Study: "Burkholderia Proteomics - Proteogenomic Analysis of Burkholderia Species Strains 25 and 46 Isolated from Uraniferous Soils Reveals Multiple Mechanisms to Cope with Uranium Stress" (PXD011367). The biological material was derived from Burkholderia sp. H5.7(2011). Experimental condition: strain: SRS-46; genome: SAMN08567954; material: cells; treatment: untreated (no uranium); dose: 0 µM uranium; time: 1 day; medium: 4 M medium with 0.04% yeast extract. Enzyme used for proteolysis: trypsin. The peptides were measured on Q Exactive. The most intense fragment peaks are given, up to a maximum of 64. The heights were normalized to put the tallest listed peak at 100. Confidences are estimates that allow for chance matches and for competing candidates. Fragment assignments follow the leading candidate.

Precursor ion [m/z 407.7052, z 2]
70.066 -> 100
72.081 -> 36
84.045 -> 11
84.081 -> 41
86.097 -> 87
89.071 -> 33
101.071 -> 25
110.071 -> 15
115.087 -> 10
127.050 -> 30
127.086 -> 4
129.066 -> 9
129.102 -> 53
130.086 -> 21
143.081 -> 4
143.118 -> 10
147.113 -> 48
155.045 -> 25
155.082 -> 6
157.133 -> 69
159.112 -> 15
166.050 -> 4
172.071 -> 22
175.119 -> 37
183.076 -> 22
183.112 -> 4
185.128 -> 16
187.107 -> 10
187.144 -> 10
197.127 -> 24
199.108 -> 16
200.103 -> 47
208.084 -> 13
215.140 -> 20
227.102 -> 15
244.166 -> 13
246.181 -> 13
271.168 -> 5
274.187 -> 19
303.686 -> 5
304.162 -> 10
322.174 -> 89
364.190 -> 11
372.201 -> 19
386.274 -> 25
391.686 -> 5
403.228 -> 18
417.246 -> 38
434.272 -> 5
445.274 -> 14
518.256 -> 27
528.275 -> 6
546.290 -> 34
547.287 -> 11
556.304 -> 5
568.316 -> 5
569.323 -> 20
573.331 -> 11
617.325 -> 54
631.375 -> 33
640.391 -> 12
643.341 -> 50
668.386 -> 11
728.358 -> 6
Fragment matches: 70.066 -> imm. P, 322.174 -> y5^2, 86.097 -> imm. L/I, 643.341 -> y5, 417.246 -> y3, 175.119 -> y1, 546.290 -> y4, 155.045 -> b2-NH3, 172.071 -> b2, 84.045 -> imm. E-H2O, 304.162 -> y2, 528.275 -> y4-H2O
Leading candidate: GNPEIER - 98%
Modifications: none
Theoretical neutral mass: 813.3981 Da
Error: -2.7 ppm
Bonds covered: 5 of 6
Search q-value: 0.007